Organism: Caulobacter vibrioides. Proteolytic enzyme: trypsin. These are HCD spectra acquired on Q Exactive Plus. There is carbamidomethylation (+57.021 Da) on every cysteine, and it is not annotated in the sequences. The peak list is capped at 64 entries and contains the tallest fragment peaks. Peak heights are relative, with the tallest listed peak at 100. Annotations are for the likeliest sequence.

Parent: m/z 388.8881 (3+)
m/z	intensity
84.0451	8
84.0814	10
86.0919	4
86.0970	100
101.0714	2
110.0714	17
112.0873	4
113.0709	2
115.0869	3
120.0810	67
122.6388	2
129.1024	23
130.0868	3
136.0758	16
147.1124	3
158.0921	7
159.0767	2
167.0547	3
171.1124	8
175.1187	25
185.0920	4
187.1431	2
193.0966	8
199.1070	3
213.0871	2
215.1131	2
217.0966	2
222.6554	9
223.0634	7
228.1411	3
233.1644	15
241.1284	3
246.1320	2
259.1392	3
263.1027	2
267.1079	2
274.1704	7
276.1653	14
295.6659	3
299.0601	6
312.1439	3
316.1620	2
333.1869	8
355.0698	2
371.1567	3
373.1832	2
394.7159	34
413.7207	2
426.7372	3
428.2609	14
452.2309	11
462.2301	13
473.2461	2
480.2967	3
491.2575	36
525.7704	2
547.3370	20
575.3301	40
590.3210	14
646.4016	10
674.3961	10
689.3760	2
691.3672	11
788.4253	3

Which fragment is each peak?
175.1187 y1; 276.1653 y2; 333.1869 y3; 491.2575 y5; 246.1320 y5^2+; 590.3210 y6; 295.6659 y6^2+; 428.2609 b4; 575.3301 b5; 674.3961 b6; 158.0921 y1-NH3; 259.1392 y2-NH3; 316.1620 y3-NH3; 373.1832 y4-NH3; 473.2461 y5-H2O; 241.1284 b2-NH3; 547.3370 a5; 646.4016 a6; 112.0873 Imm-R-NH3; 120.0810 Imm-F

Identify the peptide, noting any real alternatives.
TRVAFVTGGTR (very strong, 99%)

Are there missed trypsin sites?
missed=1; after R2.

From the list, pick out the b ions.
b4, b5 and b6.

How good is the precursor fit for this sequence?
Theoretical m/z 388.8876; mass error +1.2 ppm.

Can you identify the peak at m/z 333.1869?
What appears at m/z 333.1869 is y3, namely the last 3 residues (GTR), charge 1+.